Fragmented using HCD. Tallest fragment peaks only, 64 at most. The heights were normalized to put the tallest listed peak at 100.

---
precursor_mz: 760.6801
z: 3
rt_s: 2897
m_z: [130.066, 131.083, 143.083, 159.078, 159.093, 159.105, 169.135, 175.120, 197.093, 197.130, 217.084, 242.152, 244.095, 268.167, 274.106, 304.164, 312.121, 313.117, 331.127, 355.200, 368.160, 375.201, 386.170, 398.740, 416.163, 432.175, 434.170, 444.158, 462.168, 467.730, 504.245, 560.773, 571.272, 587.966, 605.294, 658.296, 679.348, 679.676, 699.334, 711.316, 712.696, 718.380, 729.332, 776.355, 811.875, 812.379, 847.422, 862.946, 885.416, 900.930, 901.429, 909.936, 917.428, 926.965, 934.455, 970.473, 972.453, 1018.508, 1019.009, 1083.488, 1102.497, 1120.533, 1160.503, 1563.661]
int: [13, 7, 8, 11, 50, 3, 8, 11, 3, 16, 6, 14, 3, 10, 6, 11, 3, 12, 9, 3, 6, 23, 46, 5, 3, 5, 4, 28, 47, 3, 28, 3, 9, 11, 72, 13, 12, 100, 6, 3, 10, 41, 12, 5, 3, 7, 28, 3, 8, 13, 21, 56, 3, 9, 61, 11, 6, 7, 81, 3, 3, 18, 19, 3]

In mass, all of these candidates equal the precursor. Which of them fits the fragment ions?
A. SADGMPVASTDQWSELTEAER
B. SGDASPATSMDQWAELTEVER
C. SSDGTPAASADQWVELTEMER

Candidate A, SADGMPVASTDQWSELTEAER. Matches (b and y ions) = 21 for A, 3 for B and 2 for C.

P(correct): 99%
Identified fragments:
mz,ion
131.08,a2
159.08,b2
159.09,Imm-W
169.14,int(PV-CO)
175.12,y1
197.13,int(PV)
217.08,int(TD)
244.10,int(DQ)
268.17,int(PVA)
274.11,b3
304.16,y2
313.12,b4-H2O
331.13,b4
355.20,int(PVAS)
375.20,y3
432.18,int(STDQ)
434.17,a5
444.16,b5-H2O
462.17,b5
467.73,y8++
504.25,y4
560.77,y9++
605.29,y5
658.30,b7
711.32,b8-H2O
718.38,y6
729.33,b8
776.36,y13++
811.88,y14++
847.42,y7
900.93,y16-H2O++
901.43,y16-NH3++
909.94,y16++
917.43,y8-NH3
934.46,y8
1120.53,y9
1160.50,b12